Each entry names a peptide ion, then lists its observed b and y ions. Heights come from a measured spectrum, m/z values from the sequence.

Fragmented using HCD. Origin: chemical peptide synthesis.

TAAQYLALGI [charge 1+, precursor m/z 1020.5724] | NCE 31
173.092 0.52 <b2>; 244.129 0.27 <b3>
372.188 1.00 <b4>; 535.251 1.00 <b5>
648.335 0.83 <b6>; 719.372 0.97 <b7>
832.456 0.35 <b8>

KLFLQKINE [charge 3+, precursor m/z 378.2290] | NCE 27
148.060 0.39 <y1>; 242.186 0.17 <b2>
262.103 0.10 <y2>; 375.187 0.04 <y3>
389.255 1.00 <b3>; 436.292 0.06 <b7^2>
493.313 0.08 <b8^2>; 502.339 0.32 <b4>
503.282 0.26 <y4>; 630.397 0.16 <b5>
631.341 0.12 <y5>; 744.425 0.11 <y6>

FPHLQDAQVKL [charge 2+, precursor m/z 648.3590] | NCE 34
132.102 0.03 <y1>; 245.128 0.14 <b2>
260.197 1.00 <y2>; 359.265 0.14 <y3>
369.682 0.06 <b6^2>; 382.187 0.35 <b3>
405.201 0.06 <b7^2>; 469.230 0.02 <b8^2>
487.324 0.03 <y4>; 495.271 0.13 <b4>
526.298 0.55 <y9^2>; 558.361 0.13 <y5>
574.825 0.20 <y10^2>; 623.330 0.09 <b5>
673.388 0.07 <y6>; 738.357 0.12 <b6>
801.446 0.19 <y7>; 809.394 0.22 <b7>
914.531 0.22 <y8>; 937.453 0.46 <b8>
1036.521 0.21 <b9>; 1051.589 0.17 <y9>
1148.642 0.02 <y10>

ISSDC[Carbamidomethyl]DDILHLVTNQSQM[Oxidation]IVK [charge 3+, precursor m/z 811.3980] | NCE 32
147.113 0.41 <y1>; 201.123 1.00 <b2>
246.181 0.34 <y2>; 359.265 0.15 <y3>
403.182 0.10 <b4>; 506.301 0.16 <y4>
578.751 0.18 <b10^2>; 634.359 0.11 <y5>
635.293 0.10 <b11^2>; 678.240 0.06 <b6>
707.380 0.30 <y12^2>; 721.391 0.31 <y6>
763.922 0.12 <y13^2>; 820.464 0.10 <y14^2>
849.450 0.20 <y7>; 856.401 0.06 <b15^2>
877.977 0.17 <y15^2>; 906.351 0.12 <b8>
935.491 0.18 <y16^2>; 963.493 0.27 <y8>
1015.506 0.28 <y17^2>; 1064.541 0.70 <y9>
1073.019 0.24 <y18^2>; 1116.535 0.59 <y19^2>
1143.541 0.04 <b20^2>; 1156.494 0.29 <b10>
1160.051 0.86 <y20^2>; 1163.609 0.52 <y10>
1269.578 0.07 <b11>; 1276.693 0.32 <y11>
1413.752 0.29 <y12>; 1526.836 0.10 <y13>

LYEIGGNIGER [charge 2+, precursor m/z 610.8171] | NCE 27
175.119 0.05 <y1>; 277.155 0.87 <b2>
304.162 0.02 <y2>; 351.680 0.02 <y7^2>
361.183 0.18 <y3>; 406.197 0.77 <b3>
408.222 0.04 <y8^2>; 472.743 0.03 <y9^2>
474.267 0.06 <y4>; 519.281 0.05 <b4>
554.275 0.06 <y10^2>; 576.303 0.01 <b5>
588.310 0.04 <y5>; 645.331 0.19 <y6>
702.353 1.00 <y7>; 815.437 0.54 <y8>
944.480 0.63 <y9>; 1107.543 0.07 <y10>